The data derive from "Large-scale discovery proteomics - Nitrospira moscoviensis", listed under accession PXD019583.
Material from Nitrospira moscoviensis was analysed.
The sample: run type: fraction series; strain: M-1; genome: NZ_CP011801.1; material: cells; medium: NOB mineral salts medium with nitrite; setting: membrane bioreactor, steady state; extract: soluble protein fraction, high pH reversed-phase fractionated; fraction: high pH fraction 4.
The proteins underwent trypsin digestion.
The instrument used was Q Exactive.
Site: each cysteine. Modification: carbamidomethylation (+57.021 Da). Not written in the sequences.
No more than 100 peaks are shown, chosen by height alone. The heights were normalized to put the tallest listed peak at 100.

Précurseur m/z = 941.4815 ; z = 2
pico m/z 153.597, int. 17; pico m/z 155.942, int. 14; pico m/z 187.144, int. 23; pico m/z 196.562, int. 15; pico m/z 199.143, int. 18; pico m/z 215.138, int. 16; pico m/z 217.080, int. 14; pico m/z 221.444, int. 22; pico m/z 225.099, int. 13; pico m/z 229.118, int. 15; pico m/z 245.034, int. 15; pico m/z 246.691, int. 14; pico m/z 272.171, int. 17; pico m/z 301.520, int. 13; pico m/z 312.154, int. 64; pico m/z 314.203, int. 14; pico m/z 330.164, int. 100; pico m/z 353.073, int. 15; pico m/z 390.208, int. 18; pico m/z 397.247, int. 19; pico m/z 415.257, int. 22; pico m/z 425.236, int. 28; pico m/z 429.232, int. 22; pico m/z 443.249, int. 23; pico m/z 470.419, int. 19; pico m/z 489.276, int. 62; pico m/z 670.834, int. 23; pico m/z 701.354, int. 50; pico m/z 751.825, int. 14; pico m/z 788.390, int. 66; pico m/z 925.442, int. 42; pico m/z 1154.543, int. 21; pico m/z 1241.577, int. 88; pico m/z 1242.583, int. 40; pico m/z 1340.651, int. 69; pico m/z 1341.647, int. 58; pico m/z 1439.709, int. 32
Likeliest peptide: IDTIVVSTQHSPDVTNR [99%]
Modifications: none; Theoretical neutral mass: 1880.9592 Da; Precursor error: -5.7 ppm; Bonds covered: 11 of 16; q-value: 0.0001; Protein: S-adenosylmethionine synthase (metK, A0A0K2G880); Location: 177-193; Taxon: Nitrospira moscoviensis; Precursor neutral mass: 1880.948 Da
Fragment matches:
390.21  y3
489.28  y4
701.35  y6
788.39  y7
925.44  y8
1154.54  y10
1241.58  y11
1340.65  y12
670.83  y12^2
1439.71  y13
229.12  b2
330.16  b3
443.25  b4
312.15  b3-H2O
425.24  b4-H2O
415.26  a4
187.14  int. TI-CO
199.14  int. VV
215.14  int. TI
217.08  int. DT
225.10  int. HS
429.23  int. DTIV
1242.58  y11+i
1341.65  y12+i